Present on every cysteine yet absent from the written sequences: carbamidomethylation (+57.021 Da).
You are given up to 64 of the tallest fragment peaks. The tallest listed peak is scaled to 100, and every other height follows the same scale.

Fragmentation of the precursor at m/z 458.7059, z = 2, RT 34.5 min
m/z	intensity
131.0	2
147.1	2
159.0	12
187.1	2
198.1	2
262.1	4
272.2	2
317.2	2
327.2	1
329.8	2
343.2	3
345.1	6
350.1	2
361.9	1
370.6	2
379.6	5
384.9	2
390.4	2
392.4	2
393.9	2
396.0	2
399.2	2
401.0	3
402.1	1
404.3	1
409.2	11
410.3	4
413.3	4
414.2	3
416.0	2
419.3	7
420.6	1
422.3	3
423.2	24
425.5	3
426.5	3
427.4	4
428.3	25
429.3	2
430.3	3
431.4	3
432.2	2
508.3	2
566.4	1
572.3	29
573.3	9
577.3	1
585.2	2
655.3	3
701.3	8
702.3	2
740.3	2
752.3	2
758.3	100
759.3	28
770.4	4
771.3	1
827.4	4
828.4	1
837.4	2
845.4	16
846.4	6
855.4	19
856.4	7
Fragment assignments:
m/z 758.3: y6
m/z 572.3: y4
m/z 759.3: y6 M+1
m/z 423.2: y7++
m/z 845.4: y7
m/z 159.0: b2
m/z 409.2: y3
m/z 573.3: y4 M+1
m/z 701.3: y5
m/z 846.4: y7 M+1
m/z 345.1: b4
m/z 262.1: y2
m/z 827.4: y7-H2O
m/z 410.3: y3 M+1
m/z 770.4: b7
m/z 655.3: b6
m/z 508.3: b5
m/z 317.2: a4
m/z 702.3: y5 M+1
m/z 198.1: b3-H2O
m/z 771.3: b7 M+1
Likeliest peptide: ASGEYFDK
Estimated confidence: 0.99
Calculated monoisotopic mass: 915.3974 Da
Error: -0.2 ppm
Organism: Mesomycoplasma hyopneumoniae
Specificity: one end was not made by the enzyme
Order not shown by the fragments: none

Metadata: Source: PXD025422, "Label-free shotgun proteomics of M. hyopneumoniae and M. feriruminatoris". The study covers Mesomycoplasma hyopneumoniae 232 and Mycoplasma feriruminatoris. Experimental condition: strain: 232; material: cells; medium: Hayflick medium without glucose with 0.5% sodium pyruvate; time: 48 h growth. Enzymatic digestion was performed using trypsin. Instrument: LTQ Orbitrap Velos (fragmentation by CID). Expect fragment mass errors of up to 0.5 m/z.